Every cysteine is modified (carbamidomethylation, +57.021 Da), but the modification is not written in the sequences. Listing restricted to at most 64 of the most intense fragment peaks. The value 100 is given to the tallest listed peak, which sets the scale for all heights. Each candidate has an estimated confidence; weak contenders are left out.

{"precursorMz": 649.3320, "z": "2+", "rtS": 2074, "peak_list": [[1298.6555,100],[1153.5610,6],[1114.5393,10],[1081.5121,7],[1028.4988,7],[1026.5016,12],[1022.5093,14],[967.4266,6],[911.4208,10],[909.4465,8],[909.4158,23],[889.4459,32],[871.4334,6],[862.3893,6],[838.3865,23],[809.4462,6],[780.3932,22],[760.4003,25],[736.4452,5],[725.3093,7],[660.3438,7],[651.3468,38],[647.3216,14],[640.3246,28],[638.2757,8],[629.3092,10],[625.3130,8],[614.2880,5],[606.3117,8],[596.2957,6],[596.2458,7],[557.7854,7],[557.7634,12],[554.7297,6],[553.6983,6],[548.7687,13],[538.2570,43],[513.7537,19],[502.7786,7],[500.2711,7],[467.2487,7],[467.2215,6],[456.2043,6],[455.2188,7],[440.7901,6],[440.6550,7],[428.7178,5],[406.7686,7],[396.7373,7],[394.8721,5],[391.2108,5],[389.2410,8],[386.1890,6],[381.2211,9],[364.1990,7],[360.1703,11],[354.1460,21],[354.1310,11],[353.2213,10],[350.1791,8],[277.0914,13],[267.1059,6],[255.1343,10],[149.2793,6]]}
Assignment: ALSHEIEELEK
Posterior probability: 0.99
Formula: C56H92N14O21
Calculated monoisotopic mass: 1296.6561 Da
Precursor error: -5.2 ppm
Intensity explained: 40%
Bonds covered: 7 of 10
Protein: Structural maintenance of chromosomes protein (SMC2, F1MY41)
Organism: Bos taurus
Measured neutral mass: 1296.649 Da
Peak annotations:
ion	m/z
y3 +LEK	389.2410
y5 +EE	647.3216
y6 +I	760.4003
y7 +E	889.4459
y8 +H	1026.5016
y8²⁺	513.7537
b5	538.2570
b6 +I	651.3468
b7 +E	780.3932
b8 +E	909.4465
b8²⁺	455.2188
b9 +L	1022.5093
y4-H2O	500.2711
y5-H2O	629.3092
y7-H2O	871.4334
y9-NH3²⁺	548.7687
b4-H2O	391.2108
precursor-H2O²⁺	640.3246
internal LSHE	467.2215

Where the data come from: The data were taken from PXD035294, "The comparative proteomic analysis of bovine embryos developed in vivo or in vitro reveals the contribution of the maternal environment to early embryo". This one is from Bos taurus. The sample: material: pool of 4 embryos; time: 8-12 cell stage. The digest was prepared with trypsin. These spectra were measured on timsTOF.